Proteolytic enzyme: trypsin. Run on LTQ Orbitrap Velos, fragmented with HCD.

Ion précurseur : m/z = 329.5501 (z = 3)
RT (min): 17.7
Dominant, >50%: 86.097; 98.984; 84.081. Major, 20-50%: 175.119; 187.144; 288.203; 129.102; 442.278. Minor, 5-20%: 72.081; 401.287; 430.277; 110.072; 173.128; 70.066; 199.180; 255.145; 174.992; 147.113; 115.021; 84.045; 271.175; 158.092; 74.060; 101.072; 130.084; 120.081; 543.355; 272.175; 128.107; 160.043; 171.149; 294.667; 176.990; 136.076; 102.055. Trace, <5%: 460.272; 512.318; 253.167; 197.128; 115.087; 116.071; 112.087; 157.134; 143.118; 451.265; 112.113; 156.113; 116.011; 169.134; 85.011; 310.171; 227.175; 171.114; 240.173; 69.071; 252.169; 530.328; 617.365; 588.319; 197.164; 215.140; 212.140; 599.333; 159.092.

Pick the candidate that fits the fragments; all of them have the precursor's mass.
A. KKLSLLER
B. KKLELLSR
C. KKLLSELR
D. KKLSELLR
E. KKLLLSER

D
Ion types: b and y; matched: 4 for A, 3 for B, 4 for C, 6 for D and 3 for E.

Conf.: 98%
Annotation: 86.097 is imm. L/I, 84.081 is imm. K-NH3, 175.119 is y1, 288.203 is y2, 129.102 is b2^2, 401.287 is y3, 84.045 is imm. E-H2O, 271.175 is y2-NH3, 158.092 is y1-NH3, 102.055 is imm. E, 512.318 is y4-H2O, 112.087 is imm. R-NH3, 240.173 is b2-NH3, 530.328 is y4, 617.365 is y5